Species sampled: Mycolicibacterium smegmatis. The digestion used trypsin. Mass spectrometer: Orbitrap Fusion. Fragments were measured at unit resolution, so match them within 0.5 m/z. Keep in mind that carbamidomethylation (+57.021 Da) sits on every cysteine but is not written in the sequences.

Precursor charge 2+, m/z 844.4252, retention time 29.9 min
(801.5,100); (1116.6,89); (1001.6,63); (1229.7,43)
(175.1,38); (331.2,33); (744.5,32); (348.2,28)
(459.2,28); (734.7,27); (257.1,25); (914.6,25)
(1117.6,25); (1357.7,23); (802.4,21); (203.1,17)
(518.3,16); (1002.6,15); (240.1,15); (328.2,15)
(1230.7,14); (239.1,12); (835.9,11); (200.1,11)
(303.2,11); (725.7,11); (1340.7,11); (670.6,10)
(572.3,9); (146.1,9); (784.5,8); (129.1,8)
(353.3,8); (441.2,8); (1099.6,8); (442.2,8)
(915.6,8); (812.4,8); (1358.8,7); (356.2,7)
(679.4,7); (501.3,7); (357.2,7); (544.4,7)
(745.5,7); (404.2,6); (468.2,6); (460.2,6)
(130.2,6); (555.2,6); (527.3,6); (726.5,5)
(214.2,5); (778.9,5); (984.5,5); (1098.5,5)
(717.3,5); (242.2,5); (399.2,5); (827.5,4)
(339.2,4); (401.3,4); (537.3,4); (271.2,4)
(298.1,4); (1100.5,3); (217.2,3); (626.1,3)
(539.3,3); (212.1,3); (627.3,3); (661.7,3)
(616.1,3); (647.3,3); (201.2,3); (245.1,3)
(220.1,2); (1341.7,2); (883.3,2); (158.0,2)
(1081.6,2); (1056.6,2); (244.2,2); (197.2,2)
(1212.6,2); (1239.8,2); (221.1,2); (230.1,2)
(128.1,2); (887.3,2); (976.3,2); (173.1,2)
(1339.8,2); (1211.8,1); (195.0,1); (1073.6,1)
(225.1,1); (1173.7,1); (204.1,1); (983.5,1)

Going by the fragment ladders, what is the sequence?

Precursor at m/z 844.4252 and 2+, hence neutral mass 1686.836 Da.

y series, reading in from the C-terminus, initial value water plus a proton (19.018):
y(n) 404.2: +385.2 = an unread stretch
y(n) 518.3: +114.1 = N
y(n) 647.3: +129.0 = E
y(n) 744.5: +97.2 = P
y(n) 801.5: +57.0 = G
y(n) 914.6: +113.1 = L/I
y(n) 1001.6: +87.0 = S
y(n) 1116.6: +115.0 = D
y(n) 1229.7: +113.1 = L/I
y(n) 1357.7: +128.0 = K/Q
Remainder from the last y ion to MH+: 330.1 = an unread stretch

The b-ion series, read from the N-terminus, with a start of 1.007 (one proton):
b2 203.1: +202.1 = maybe A + M, or D + S, or T + T; order not shown
b3 331.2: +128.1 = K/Q
b4 459.2: +128.0 = K/Q
b5 572.3: +113.1 = L/I

So far the sequence reads <202.1>(K/Q)(K/Q)LDSLGPEN<385.2>, with masses in place of the unread parts. L is written for L/I.

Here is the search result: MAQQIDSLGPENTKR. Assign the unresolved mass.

202.1 = MA (calculated 202.078)
385.2 = TKR (calculated 385.244)
Its calculated mass is 1686.836 Da, and the precursor gives 1686.836.

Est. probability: 99%
Labelled peaks: 175.1 = y1 or a2, 203.1 = b2, 303.2 = y2 or a3, 331.2 = b3, 401.3 = y7 2+, 404.2 = y3, 441.2 = b4-H2O, 459.2 = b4, 460.2 = b4 iso1, 518.3 = y4, 544.4 = a5, 555.2 = b5-NH3, 572.3 = b5, 647.3 = y5, 670.6 = y12-H2O 2+, 679.4 = y12 2+, 734.7 = y13-H2O 2+, 744.5 = y6, 745.5 = y6 iso1, 778.9 = y14 2+, 784.5 = y7-NH3, 801.5 = y7, 802.4 = y7 iso1, 914.6 = y8, 915.6 = y8 iso1, 984.5 = y9-NH3, 1001.6 = y9, 1002.6 = y9 iso1, 1098.5 = y10-H2O, 1099.6 = y10-NH3, 1100.5 = y10-NH3 iso1, 1116.6 = y10, 1117.6 = y10 iso1, 1212.6 = y11-NH3, 1229.7 = y11, 1230.7 = y11 iso1, 1339.8 = y12-H2O, 1340.7 = y12-NH3, 1341.7 = y12-NH3 iso1, 1357.7 = y12, 1358.8 = y12 iso1